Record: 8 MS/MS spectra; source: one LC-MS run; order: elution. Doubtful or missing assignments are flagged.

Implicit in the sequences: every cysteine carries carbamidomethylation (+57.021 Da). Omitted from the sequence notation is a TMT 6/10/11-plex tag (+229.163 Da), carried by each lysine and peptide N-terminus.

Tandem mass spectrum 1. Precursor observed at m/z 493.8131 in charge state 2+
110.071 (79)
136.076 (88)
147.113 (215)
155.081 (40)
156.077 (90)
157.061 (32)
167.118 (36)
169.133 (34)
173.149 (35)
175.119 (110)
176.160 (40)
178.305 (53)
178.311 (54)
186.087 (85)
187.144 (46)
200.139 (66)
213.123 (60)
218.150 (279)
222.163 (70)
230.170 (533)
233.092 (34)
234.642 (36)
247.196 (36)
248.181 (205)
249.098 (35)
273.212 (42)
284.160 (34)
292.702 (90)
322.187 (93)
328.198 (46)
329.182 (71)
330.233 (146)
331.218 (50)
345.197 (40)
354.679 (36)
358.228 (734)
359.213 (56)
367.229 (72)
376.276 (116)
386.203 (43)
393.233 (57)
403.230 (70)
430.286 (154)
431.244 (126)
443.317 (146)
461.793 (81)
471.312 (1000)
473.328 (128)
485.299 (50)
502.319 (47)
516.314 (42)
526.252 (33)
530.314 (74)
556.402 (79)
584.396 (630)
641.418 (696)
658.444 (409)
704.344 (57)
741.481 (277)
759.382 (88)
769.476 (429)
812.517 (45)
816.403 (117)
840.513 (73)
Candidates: {"GALLDLR": "35%"}
Peaks accounted for:
y1 +R 175.119
y3 +DL 403.230
y4 +L 516.314
b2 +GA 358.228
b3 +L 471.312
b4 +L 584.396
y3-NH3 386.203
a2 330.233
a3 443.317
a4 556.402
parent-NH3++ 485.299
cleaved tag 230.170

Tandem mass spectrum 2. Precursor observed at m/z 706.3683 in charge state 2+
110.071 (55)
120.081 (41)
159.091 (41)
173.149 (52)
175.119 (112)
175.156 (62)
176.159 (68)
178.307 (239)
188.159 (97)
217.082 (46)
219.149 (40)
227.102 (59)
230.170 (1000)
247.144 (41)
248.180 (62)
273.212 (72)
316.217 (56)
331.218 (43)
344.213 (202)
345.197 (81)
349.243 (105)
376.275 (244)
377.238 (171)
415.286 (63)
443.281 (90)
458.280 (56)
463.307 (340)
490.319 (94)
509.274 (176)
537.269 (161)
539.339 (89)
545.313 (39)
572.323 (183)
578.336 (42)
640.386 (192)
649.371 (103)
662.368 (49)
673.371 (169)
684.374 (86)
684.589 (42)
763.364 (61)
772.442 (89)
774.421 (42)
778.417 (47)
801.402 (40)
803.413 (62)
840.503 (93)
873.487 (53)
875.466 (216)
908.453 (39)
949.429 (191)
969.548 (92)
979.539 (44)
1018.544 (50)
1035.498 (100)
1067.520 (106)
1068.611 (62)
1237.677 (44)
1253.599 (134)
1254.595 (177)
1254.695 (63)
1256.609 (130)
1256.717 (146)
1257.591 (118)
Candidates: {"FCPEADSK": "99%"}
Precursor error: +0.1 ppm
Share of listed intensity explained: 42%
Bonds covered: 7 of 7
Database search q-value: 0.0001
Order not fixed by the main ion series: none
Peaks accounted for:
y1 +K 376.275
y2 +S 463.307
y3 +D 578.336
y4 +A 649.371
y5 +E 778.417
y6 +P 875.466
y7 +C 1035.498
b1 +F 377.238
b2 +C 537.269
b4 +PE 763.364
b6 +AD 949.429
a1 349.243
a2 509.274
immonium F 120.081
cleaved tag 230.170

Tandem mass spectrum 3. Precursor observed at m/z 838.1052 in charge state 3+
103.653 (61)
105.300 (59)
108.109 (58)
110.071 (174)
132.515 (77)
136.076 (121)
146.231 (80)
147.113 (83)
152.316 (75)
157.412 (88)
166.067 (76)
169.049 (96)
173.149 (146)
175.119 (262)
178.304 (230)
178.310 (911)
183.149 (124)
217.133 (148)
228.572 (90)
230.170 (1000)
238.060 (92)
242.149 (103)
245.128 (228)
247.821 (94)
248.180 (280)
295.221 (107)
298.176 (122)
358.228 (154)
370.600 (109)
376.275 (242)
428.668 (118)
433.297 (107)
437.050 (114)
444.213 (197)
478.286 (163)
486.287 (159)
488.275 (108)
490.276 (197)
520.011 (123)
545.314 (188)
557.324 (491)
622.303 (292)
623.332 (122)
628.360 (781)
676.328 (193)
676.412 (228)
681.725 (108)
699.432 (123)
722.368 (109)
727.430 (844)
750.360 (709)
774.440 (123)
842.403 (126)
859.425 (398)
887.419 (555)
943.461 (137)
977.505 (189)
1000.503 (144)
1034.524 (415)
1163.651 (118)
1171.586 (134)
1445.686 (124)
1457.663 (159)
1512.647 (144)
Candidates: {"QQAAVPLSSETHGGEDVAIFAR": "90%"}
Precursor error: +0.7 ppm
Share of listed intensity explained: 38%
Bonds covered: 10 of 21
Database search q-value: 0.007
Order not fixed by the main ion series: P6-T11, G14-D16, V17-A21
Peaks accounted for:
y1 +R 175.119
y6 676.412
y9 +GED 977.505
y10 +G 1034.524
y11 +H 1171.586
b1 +Q 358.228
b2 +Q 486.287
b3 +A 557.324
b4 +A 628.360
b5 +V 727.430
a5 699.432
AAV internal 242.149
PLS internal 298.176
immonium H 110.071
cleaved tag 230.170

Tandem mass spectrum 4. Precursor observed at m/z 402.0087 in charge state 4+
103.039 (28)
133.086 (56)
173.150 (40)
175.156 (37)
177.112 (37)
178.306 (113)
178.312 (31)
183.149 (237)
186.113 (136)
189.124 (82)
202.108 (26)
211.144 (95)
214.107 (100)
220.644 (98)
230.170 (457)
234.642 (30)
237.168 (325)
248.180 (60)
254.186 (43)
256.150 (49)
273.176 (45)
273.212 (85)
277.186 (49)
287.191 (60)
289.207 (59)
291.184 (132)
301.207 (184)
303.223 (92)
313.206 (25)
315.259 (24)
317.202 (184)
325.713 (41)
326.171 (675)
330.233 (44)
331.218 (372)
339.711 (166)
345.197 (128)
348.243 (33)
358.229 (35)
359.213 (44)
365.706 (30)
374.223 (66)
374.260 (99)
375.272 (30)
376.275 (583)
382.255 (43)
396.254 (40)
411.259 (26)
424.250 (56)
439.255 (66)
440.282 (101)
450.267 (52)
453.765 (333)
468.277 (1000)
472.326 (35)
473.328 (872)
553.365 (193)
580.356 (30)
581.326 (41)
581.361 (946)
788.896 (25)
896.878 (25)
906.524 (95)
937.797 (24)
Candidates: {"THLPIDLLPK": "99%"}
Precursor error: -0.6 ppm
Share of listed intensity explained: 73%
Bonds covered: 8 of 9
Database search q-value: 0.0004
Order not fixed by the main ion series: none
Peaks accounted for:
y1 +K 376.275
y2 +P 473.328
y2++ 237.168
b1 +T 331.218
b2 +H 468.277
b2++ 234.642
b3 +L 581.361
b3++ 291.184
b4++ +P 339.711
b5++ +I 396.254
b6 +D 906.524
b6++ 453.765
b2-H2O 450.267
a1 303.223
a2 440.282
a3 553.365
LP-CO internal 183.149
LP internal 211.144
PID internal 326.171
LPID internal 439.255
cleaved tag 230.170

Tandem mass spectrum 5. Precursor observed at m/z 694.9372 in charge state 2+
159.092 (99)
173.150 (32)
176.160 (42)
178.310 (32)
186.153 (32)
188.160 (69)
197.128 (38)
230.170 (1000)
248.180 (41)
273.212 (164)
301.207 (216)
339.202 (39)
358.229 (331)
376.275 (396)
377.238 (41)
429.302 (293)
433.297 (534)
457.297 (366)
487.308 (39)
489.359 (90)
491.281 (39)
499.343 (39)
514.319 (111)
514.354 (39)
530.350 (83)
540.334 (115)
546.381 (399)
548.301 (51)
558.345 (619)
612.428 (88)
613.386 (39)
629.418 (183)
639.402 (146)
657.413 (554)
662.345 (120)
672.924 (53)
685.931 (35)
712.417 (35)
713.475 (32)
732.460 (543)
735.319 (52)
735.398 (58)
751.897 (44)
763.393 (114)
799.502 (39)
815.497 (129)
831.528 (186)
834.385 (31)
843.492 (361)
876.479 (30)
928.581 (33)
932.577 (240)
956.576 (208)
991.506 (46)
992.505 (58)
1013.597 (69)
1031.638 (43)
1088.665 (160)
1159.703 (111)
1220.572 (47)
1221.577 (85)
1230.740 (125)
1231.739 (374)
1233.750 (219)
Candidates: {"AGVTVWLGK": "99%"}
Precursor error: +0.4 ppm
Share of listed intensity explained: 74%
Bonds covered: 8 of 8
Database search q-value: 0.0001
Order not fixed by the main ion series: none
Peaks accounted for:
y1 +K 376.275
y2 +G 433.297
y3 +L 546.381
y4 +W 732.460
y5 +V 831.528
y6 +T 932.577
y7 +V 1031.638
y8 +G 1088.665
b1 +A 301.207
b2 +G 358.229
b3 +V 457.297
b4 +T 558.345
b5 +V 657.413
b6 +W 843.492
b7 +L 956.576
b8 +G 1013.597
b4-H2O 540.334
b5-H2O 639.402
a1 273.212
a3 429.302
a4 530.350
a5 629.418
a6 815.497
a7 928.581
parent-H2O++ 685.931
immonium W 159.092
cleaved tag 230.170

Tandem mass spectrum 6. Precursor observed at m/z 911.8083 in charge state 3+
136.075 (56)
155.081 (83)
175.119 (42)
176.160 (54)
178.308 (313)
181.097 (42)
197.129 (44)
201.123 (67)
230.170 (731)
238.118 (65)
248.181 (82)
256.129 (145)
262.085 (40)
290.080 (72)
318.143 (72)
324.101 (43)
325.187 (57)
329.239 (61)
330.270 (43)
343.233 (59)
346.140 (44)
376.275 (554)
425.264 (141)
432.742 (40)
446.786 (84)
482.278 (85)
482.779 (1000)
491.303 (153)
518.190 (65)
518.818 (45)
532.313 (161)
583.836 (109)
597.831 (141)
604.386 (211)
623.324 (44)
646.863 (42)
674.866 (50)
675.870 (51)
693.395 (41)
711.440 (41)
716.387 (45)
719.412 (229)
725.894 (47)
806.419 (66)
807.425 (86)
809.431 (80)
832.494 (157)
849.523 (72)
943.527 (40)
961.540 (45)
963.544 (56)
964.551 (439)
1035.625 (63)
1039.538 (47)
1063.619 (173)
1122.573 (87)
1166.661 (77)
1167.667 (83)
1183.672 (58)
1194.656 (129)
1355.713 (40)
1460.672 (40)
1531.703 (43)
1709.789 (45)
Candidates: {"FKDDVMPGTYCEIDLDK": "99%"}
Precursor error: +0.8 ppm
Share of listed intensity explained: 70%
Bonds covered: 11 of 16
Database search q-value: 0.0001
Order not fixed by the main ion series: F1-D3, P7-G8, T9-C11
Peaks accounted for:
y1 +K 376.275
y2 +D 491.303
y3 +L 604.386
y4 +D 719.412
y5 +I 832.494
y6 +E 961.540
b3 +FKD 849.523
b3++ 425.264
b4 +D 964.551
b4++ 482.779
b5 +V 1063.619
b5++ 532.313
b6 +M 1194.656
b6++ 597.831
b8++ +PG 674.866
y6-H2O 943.527
b9-H2O++ 716.387
a5 1035.625
a6 1166.661
PG internal 155.081
PGT-H2O internal 238.118
PGT internal 256.129
CE-CO internal 262.085
CE internal 290.080
YC internal 324.101
CEID internal 518.190
immonium Y 136.075
cleaved tag 230.170
a6 isotope 1167.667

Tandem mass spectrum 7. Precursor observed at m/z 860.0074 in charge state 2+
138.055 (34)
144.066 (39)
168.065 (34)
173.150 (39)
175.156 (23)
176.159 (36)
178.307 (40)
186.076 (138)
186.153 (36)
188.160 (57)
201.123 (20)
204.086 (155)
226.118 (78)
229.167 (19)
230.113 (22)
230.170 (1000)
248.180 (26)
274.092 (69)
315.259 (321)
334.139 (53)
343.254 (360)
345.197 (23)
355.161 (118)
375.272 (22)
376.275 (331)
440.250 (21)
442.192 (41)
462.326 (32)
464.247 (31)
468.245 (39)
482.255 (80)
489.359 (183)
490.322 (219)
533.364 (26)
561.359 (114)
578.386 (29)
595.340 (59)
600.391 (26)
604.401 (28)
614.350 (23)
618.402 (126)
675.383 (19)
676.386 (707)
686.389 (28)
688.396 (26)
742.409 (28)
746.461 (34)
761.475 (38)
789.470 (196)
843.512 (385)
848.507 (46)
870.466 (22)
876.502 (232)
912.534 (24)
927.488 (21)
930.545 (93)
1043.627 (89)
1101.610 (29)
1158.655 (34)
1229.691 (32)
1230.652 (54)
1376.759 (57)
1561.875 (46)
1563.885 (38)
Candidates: {"IFADLSPQEIK": "99%"}
Precursor error: -1.0 ppm
Share of listed intensity explained: 80%
Bonds covered: 10 of 10
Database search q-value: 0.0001
Order not fixed by the main ion series: none
Peaks accounted for:
y1 +K 376.275
y2 +I 489.359
y3 +E 618.402
y4 +Q 746.461
y5 +P 843.512
y6 +S 930.545
y7 +L 1043.627
y8 +D 1158.655
y9 +A 1229.691
y10 +F 1376.759
b1 +I 343.254
b2 +F 490.322
b3 +A 561.359
b4 +D 676.386
b5 +L 789.470
b6 +S 876.502
b8 +PQ 1101.610
b9 +E 1230.652
y3-H2O 600.391
y6-H2O 912.534
a1 315.259
a2 462.326
a3 533.364
a5 761.475
a6 848.507
LS internal 201.123
PQ internal 226.118
FAD internal 334.139
PQE internal 355.161
SPQE internal 442.192
PQEI internal 468.245
cleaved tag 230.170

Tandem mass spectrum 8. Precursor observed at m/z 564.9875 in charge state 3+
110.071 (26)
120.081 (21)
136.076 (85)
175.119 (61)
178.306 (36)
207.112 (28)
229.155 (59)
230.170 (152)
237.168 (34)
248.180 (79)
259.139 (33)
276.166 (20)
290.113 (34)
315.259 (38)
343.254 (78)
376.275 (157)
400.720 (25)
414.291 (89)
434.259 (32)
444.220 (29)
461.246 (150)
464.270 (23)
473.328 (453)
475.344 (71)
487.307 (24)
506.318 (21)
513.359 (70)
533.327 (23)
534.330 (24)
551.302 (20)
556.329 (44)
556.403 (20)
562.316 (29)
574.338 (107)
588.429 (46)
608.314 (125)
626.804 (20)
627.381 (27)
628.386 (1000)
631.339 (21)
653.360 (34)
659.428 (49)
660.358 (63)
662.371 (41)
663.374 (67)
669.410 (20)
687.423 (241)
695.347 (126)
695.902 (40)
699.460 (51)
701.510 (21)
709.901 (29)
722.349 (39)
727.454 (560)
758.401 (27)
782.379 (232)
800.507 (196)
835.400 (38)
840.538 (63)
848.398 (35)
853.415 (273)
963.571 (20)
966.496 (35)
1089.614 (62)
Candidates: {"LAVDVIASSFGQTR": "99%"}
Precursor error: -0.1 ppm
Share of listed intensity explained: 56%
Bonds covered: 12 of 13
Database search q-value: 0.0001
Order not fixed by the main ion series: G11-Q12
Peaks accounted for:
y1 +R 175.119
y2 +T 276.166
y4 +GQ 461.246
y5 +F 608.314
y6 +S 695.347
y7 +S 782.379
y8 +A 853.415
y9 +I 966.496
b1 +L 343.254
b2 +A 414.291
b3 +V 513.359
b4 +D 628.386
b5 +V 727.454
b6 +I 840.538
y2-NH3 259.139
y4-NH3 444.220
y8-H2O 835.400
a1 315.259
a5 699.460
immonium F 120.081
cleaved tag 230.170
Another precursor seems to contribute: GLSSLLYGSIPK, charge 3, m/z 565.01; its peaks: y1 376.275, y2 473.328, b3 487.307, b4 574.338, b5 687.423, b6 800.507, b7 963.571

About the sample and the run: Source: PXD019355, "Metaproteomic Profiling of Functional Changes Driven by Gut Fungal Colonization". Species: Mus musculus. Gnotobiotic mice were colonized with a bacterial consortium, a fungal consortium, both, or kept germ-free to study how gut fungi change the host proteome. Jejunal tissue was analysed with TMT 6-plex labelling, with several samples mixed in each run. Experimental condition: material: jejunal tissue. Digest: trypsin. For these measurements the instrument was Orbitrap Fusion Lumos and fragmentation was done by HCD.